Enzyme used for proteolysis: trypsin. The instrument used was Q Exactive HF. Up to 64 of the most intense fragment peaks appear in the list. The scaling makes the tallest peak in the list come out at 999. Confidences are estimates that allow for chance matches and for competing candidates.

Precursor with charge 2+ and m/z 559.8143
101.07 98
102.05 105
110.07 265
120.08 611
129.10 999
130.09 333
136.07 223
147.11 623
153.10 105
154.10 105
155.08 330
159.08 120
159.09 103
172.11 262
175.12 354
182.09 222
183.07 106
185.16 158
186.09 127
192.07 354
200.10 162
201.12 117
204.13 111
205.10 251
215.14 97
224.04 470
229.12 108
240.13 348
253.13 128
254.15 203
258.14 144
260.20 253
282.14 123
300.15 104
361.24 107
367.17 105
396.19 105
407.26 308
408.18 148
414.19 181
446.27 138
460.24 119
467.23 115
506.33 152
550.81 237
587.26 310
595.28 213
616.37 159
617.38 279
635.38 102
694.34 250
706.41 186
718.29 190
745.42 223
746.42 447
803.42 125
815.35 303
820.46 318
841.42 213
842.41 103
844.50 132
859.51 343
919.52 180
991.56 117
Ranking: {"QAVNAEVFLK": "secure, 99%"}
PTMs: none
Formula: C51H83N13O15
Calculated mass: 1117.6132 Da
Mass error: +0.8 ppm
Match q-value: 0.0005
Peaks accounted for: 101.07 [a1] | 102.05 [Imm-E] | 120.08 [Imm-F] | 129.10 [y1-18] | 130.09 [y1-17] | 147.11 [y1] | 172.11 [a2] | 182.09 [b2-18] | 183.07 [b2-17] | 200.10 [b2] | 260.20 [y2] | 282.14 [b3-17] | 300.15 [internal-AEV] | 396.19 [b4-17] | 407.26 [y3] | 414.19 [internal-VNAE] | 467.23 [b5-17] | 506.33 [y4] | 550.81 [precursor-18(2+)] | 595.28 [b6-18] | 635.38 [y5] | 694.34 [b7-18] | 706.41 [y6] | 803.42 [y7-17] | 820.46 [y7] | 841.42 [b8-18] | 842.41 [b8-17] | 919.52 [y8]